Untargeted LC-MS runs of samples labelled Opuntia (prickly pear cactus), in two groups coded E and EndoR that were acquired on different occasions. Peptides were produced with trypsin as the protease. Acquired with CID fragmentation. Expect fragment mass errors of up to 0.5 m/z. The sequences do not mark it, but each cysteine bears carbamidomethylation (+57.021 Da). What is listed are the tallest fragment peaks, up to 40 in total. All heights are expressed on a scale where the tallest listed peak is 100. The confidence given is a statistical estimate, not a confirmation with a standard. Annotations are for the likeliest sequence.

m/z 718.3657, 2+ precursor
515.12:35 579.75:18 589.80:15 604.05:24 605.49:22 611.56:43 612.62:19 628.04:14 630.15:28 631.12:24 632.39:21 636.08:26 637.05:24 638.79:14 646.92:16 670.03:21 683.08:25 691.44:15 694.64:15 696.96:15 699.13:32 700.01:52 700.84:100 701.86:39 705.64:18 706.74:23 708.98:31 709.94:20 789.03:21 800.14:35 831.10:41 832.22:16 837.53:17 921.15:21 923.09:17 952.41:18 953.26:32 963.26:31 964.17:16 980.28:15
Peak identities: 515.12: y5+; 630.15: y6+; 800.14: y8+; 963.26: y9+; 611.56: y11++; 636.08: b5+; 921.15: b8+; 708.98: p-H2O++; 964.17: y9+ isotope
Suggested sequence: VNMQYGLDPTIGK
Confidence: 0.90
Modified residues: none | Calculated mass: 1434.7177 Da | Intensity explained: 26% | Bond coverage: 5 of 12 | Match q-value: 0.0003